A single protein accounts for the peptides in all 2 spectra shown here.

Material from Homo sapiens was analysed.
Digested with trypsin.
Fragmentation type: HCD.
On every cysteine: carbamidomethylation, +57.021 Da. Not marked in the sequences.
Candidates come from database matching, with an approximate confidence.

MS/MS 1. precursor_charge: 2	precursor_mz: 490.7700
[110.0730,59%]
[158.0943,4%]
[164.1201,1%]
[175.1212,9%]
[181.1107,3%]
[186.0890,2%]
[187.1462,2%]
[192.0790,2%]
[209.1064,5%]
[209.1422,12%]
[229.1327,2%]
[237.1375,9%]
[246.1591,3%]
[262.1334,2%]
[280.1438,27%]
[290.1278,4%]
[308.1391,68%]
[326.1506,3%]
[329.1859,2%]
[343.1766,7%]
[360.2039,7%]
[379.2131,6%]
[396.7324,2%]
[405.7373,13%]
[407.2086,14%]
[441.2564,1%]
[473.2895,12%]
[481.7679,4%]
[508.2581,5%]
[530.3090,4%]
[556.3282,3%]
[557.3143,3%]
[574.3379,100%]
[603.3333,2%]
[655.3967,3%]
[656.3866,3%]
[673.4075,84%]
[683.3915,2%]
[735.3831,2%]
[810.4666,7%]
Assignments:
m/z 175.1212: y1 +R
m/z 246.1591: y2 +A
m/z 360.2039: y3 +N
m/z 473.2895: y4 +I
m/z 574.3379: y5 +T
m/z 673.4075: y6 +V
m/z 810.4666: y7 +H
m/z 405.7373: y7^2
m/z 441.2564: y8^2 +A
m/z 308.1391: b3 +(+42.01)-GAH
m/z 407.2086: b4 +V
m/z 508.2581: b5 +T
m/z 735.3831: b7 +IN
m/z 158.0943: y1-17
m/z 229.1327: y2-17
m/z 343.1766: y3-17
m/z 556.3282: y5-18
m/z 557.3143: y5-17
m/z 655.3967: y6-18
m/z 656.3866: y6-17
m/z 396.7324: y7-18^2
m/z 290.1278: b3-18
m/z 603.3333: b6-18
m/z 280.1438: a3
m/z 379.2131: a4
m/z 481.7679: p-18^2
m/z 181.1107: AH-28 internal
m/z 186.0890: NA internal
m/z 209.1064: AH internal
m/z 209.1422: HV-28 internal
m/z 237.1375: HV internal
m/z 329.1859: TIN internal
m/z 110.0730: immonium H
Proposed peptide: (+42.01)-GAHVTINAR (confidence 99%)

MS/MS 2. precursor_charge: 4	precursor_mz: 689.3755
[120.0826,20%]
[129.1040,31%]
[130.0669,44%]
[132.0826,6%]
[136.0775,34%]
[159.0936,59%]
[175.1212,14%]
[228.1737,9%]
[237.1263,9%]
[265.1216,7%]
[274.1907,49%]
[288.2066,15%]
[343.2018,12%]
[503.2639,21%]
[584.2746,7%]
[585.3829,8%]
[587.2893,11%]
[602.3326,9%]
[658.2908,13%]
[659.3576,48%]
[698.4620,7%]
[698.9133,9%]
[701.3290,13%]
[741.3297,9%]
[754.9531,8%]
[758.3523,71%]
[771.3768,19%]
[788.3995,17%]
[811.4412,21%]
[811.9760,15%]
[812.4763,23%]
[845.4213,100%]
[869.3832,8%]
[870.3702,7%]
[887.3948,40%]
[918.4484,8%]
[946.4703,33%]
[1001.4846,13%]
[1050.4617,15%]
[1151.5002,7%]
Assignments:
m/z 175.1212: y1 +R
m/z 274.1907: y2 +V
m/z 503.2639: y4 +ND
m/z 602.3326: y5 +V
m/z 659.3576: y6 +G
m/z 788.3995: y7 +E
m/z 845.4213: y8 +G
m/z 946.4703: y9 +T
m/z 228.1737: b2 +VK
m/z 343.2018: b3 +D
m/z 811.4412: b8
m/z 754.9531: b14^2
m/z 811.9760: b15^2 +N
m/z 771.3768: y7-17
m/z 585.3829: PKFVL internal
m/z 120.0826: immonium F
m/z 159.0936: immonium W
m/z 812.4763: b15^2 M+1
Proposed peptide: VKDPNSGLPKFVLINWTGEGVNDVR (confidence 99%)

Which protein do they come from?
Drebrin-like protein (DBNL, Q9UJU6).

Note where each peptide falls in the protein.
VKDPNSGLPKFVLINWTGEGVNDVR (69-93), GAHVTINAR (110-118).

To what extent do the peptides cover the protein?
34 out of 430 residues (8%).